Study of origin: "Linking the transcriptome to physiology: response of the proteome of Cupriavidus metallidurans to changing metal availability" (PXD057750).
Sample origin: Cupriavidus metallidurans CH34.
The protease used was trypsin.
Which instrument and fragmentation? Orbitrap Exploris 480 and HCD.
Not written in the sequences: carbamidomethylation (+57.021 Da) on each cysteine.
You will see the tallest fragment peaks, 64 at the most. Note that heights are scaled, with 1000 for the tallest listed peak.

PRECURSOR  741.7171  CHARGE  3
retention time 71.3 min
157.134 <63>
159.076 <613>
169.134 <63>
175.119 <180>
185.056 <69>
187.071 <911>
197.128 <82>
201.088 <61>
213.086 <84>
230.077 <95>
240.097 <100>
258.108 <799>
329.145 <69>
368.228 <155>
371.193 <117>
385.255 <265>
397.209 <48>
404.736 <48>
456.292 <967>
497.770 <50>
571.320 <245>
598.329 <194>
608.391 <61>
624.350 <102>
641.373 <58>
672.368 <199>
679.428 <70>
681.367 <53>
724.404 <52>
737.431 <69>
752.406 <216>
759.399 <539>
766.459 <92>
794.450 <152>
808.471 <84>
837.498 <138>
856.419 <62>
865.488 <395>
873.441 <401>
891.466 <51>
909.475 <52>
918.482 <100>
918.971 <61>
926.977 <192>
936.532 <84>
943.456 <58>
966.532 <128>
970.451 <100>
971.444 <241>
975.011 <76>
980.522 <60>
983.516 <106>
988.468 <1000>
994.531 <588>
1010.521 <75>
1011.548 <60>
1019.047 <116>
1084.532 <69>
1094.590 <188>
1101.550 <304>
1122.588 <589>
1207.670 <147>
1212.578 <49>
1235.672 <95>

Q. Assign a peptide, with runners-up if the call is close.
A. DAALARPVAEQLN(deam)NSTDAPIR 95%

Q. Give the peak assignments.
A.
159.076,a2
169.134,internal PV-CO
175.119,y1
187.071,b2
197.128,internal PV
201.088,internal AE
230.077,internal N(deam)N
240.097,b3-H2O
258.108,b3
329.145,internal AEQ
368.228,y3-NH3
371.193,b4
385.255,y3
397.209,internal PVAE
456.292,y4
497.770,b10++
571.320,y5
598.329,b6
672.368,y6
759.399,y7
766.459,a8
794.450,b8
837.498,a9
856.419,y8-NH3
865.488,b9
873.441,y8
891.466,y16++
926.977,y17++
966.532,a10
970.451,y9-H2O
971.444,y9-NH3
975.011,y18-NH3++
983.516,y18++
988.468,y9
994.531,b10
1010.521,y19-NH3++
1019.047,y19++
1084.532,y10-NH3
1094.590,a11
1101.550,y10
1122.588,b11
1207.670,a12
1212.578,y11-NH3
1235.672,b12

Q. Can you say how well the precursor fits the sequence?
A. theoretical_mz=741.7170; error=+0.2 ppm.